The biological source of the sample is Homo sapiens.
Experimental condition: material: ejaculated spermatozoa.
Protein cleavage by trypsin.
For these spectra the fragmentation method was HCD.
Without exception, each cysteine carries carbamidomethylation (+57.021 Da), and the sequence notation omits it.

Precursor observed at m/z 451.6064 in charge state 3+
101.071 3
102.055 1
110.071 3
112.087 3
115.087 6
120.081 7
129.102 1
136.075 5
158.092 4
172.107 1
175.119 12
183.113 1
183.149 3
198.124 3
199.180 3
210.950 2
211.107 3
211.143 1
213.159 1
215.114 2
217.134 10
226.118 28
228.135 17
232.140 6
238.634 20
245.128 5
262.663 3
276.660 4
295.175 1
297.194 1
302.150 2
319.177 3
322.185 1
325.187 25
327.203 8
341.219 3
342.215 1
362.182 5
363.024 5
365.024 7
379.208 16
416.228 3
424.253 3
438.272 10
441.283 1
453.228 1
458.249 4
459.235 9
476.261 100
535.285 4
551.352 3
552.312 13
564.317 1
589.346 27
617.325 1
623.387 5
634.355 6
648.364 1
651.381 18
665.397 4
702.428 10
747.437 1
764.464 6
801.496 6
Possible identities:
- LNVPQVLLPFGR - confident, 99%
Mods: none | Monoisotopic mass: 1351.7976 Da | Error: -0.2 ppm | Protein's organism: Homo sapiens | Precursor neutral mass: 1351.797 Da
Assignments: [(101.07, "Q immonium"), (112.09, "R-NH3 immonium"), (120.08, "F immonium"), (158.09, "y1-NH3"), (175.12, "y1"), (183.15, "internal-LP-CO"), (198.12, "internal-PQ-CO"), (211.11, "b2-NH3"), (211.14, "internal-LP"), (213.16, "internal-VL"), (215.11, "y2-NH3"), (217.13, "internal-PF-CO"), (226.12, "internal-PQ"), (228.14, "b2"), (232.14, "y2"), (238.63, "y4++"), (245.13, "internal-PF"), (295.18, "y5++"), (302.15, "internal-PFG"), (325.19, "internal-VPQ"), (327.20, "b3"), (341.22, "internal-QVL"), (362.18, "y3-NH3"), (379.21, "y3"), (424.25, "b4"), (438.27, "internal-PQVL"), (458.25, "y4-H2O"), (459.24, "y4-NH3"), (476.26, "y4"), (535.29, "b5-NH3"), (551.35, "internal-PQVLL"), (552.31, "b5"), (589.35, "y5"), (623.39, "a6"), (634.36, "b6-NH3"), (651.38, "b6"), (702.43, "y6"), (747.44, "b7-NH3"), (764.46, "b7"), (801.50, "y7")]